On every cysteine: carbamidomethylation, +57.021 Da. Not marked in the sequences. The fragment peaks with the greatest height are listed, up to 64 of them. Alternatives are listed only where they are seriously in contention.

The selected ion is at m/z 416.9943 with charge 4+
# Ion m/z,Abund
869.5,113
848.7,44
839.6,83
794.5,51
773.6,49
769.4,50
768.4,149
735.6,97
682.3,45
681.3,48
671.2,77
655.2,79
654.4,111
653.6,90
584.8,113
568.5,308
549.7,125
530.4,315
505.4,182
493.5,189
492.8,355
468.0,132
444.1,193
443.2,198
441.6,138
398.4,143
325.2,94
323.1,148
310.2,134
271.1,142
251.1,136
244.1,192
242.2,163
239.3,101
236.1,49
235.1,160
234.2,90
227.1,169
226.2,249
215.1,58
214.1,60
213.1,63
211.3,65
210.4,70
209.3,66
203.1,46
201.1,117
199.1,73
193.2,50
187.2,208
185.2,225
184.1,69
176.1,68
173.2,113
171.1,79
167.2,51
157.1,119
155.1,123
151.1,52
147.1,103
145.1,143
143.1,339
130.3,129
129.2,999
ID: SRPGVALVTLNRPER (confidence 0.99)
PTMs: none
Calculated mass: 1663.9482 Da
Mass error: -0.1 ppm
Backbone bonds with an ion: 7 of 14
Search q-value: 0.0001
Matched peaks: b2-H2O at 226.2 | b2 at 244.1 | b4 at 398.4 | b9++ at 441.6 | y7++ at 443.2 | y8++ at 492.8 | y9++ at 549.7 | b6 at 568.5 | y10++ at 584.8

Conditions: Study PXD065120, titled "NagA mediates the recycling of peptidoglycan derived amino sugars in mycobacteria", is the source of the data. Material from Mycolicibacterium smegmatis was analysed. Experimental condition: material: whole cells; medium: Middlebrook 7H9; time: mid-exponential phase (OD600 0.8); genotype: wild type. Digestion: trypsin. Data were collected on Orbitrap Fusion. The fragment scans are low resolution (about ±0.5 m/z).